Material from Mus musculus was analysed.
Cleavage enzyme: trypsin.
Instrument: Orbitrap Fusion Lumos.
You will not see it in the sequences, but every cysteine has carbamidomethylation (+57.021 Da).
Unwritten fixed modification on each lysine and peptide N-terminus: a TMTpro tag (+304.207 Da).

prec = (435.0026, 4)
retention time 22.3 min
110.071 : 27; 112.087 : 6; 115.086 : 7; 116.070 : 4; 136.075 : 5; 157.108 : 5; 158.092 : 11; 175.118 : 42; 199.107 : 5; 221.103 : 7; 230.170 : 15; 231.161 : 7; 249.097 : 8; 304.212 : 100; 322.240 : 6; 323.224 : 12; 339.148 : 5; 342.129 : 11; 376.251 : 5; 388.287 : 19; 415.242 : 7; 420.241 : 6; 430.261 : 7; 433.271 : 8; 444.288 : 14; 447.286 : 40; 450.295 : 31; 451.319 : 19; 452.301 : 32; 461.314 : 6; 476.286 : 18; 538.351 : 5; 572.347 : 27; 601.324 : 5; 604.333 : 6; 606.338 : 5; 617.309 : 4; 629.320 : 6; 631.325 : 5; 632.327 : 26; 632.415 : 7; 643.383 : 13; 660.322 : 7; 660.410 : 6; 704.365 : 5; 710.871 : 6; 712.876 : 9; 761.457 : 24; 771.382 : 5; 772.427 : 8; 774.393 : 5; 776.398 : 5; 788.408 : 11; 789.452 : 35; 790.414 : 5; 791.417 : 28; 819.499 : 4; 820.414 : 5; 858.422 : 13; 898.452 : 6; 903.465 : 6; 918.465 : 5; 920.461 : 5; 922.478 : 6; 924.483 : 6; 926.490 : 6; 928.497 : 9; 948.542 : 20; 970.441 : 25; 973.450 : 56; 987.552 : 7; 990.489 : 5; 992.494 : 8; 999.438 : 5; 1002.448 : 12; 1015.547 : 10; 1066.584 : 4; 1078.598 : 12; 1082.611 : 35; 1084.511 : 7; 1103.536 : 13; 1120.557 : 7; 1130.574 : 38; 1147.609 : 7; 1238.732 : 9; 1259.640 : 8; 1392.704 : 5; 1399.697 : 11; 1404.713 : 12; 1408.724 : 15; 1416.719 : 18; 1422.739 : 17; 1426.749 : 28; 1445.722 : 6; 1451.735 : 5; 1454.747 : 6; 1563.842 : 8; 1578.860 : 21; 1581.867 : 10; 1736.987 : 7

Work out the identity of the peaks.
ion	m/z
imm. R-NH3	112.087
y1-H2O	157.108
y1-NH3	158.092
y1	175.118
b1^2	231.161
y2^2	304.212
int PED	342.129
b1	461.314
b2-NH3	572.347
a3	632.415
b3-NH3	643.383
b3	660.410
a4	761.457
b4-NH3	772.427
b4	789.452
y5	948.542
a6	987.552
b6	1015.547
b7	1130.574
prec	1736.987

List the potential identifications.
1. RQAEPEDKR, very high

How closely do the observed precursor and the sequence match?
The m/z calculates to 435.0029, so the error is -0.8 ppm.

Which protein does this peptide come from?
FAT atypical cadherin 1 (Fat1, A0A1L1SQU7), residues 4237 to 4245.

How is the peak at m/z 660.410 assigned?
Ion: b3. m/z: 660.410. Corresponds to the first 3 residues (RQA), charge 1+.

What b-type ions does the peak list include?
b1, b3, b4, b6 and b7.